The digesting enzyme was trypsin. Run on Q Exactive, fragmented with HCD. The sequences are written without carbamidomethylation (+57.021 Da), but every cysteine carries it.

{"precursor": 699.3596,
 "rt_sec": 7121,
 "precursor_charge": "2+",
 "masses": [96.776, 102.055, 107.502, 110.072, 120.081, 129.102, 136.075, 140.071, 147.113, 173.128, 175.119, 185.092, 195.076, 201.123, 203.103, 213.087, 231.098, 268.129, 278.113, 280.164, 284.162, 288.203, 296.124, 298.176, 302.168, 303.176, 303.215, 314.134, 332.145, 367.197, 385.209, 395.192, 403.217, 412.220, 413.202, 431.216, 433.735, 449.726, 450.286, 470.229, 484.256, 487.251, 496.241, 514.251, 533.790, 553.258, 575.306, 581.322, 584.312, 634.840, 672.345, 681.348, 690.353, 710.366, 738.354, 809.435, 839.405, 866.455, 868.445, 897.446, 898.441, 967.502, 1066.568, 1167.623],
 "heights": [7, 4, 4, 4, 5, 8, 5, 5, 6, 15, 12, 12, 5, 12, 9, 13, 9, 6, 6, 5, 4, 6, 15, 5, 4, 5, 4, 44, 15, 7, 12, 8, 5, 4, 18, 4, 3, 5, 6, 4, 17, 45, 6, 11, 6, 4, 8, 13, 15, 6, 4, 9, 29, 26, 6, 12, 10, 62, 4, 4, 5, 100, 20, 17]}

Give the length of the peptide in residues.
The peptide has 12 residues.

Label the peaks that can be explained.
y1: 147.11
y2: 303.22
y3: 450.29
y4: 581.32
y5: 710.37
y6: 809.44
y7: 866.46
y7^2: 433.74
y8: 967.50
y8^2: 484.26
y9: 1066.57
y9^2: 533.79
y10: 1167.62
y10^2: 584.31
y11^2: 634.84
b2: 231.10
b3: 332.15
b4: 431.22
y1-H2O: 129.10
y10-H2O^2: 575.31
b2-H2O: 213.09
b3-H2O: 314.13
b4-H2O: 413.20
b5-H2O: 514.25
a1: 102.06
a2: 203.10
a4: 403.22
prec-H2O^2: 690.35
int TV-CO: 173.13
int TV: 201.12
imm. F: 120.08

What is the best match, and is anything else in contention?
ETTVTGVEMFRK - 0.99

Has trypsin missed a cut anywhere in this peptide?
The number of missed sites is 1: after R11.